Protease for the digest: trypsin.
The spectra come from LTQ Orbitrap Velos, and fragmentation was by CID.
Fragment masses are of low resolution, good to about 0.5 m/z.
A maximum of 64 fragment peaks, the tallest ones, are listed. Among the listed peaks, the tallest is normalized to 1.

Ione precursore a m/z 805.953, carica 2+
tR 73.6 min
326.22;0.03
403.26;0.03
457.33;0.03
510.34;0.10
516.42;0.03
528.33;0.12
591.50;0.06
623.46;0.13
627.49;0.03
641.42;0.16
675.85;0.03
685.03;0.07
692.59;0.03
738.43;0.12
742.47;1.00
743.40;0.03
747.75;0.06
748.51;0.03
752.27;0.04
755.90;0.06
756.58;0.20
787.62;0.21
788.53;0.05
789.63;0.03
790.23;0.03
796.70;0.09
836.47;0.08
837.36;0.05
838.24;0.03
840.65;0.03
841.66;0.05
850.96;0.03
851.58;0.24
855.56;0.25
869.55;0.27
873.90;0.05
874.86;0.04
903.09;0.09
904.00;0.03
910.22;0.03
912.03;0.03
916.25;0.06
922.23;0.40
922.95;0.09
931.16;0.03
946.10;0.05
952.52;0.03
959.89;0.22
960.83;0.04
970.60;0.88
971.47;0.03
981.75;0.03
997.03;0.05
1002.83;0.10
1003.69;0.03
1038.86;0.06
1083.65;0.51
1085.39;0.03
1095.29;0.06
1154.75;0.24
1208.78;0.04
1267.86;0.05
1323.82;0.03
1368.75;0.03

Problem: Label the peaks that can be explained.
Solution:
403.26,y3
516.42,y4
742.47,y6
855.56,y7
970.60,y8
1083.65,y9
1154.75,y10
1267.86,y11
1368.75,y12
685.03,y12++
457.33,b4
528.33,b5
641.42,b6
756.58,b7
869.55,b8
1208.78,b11
1323.82,b12
627.49,y5-H2O
952.52,y8-H2O
326.22,b3-H2O
510.34,b5-H2O
623.46,b6-H2O
738.43,b7-H2O
851.58,b8-H2O
743.40,y6 13C
971.47,y8 13C

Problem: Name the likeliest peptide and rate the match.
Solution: IETLAIDIPEIDLR
Estimated confidence: 99%

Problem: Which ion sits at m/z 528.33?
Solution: The peak at m/z 528.33 belongs to b5, i.e. the first 5 residues (IETLA), charge 1+.

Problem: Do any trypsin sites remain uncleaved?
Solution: Missed sites: 0.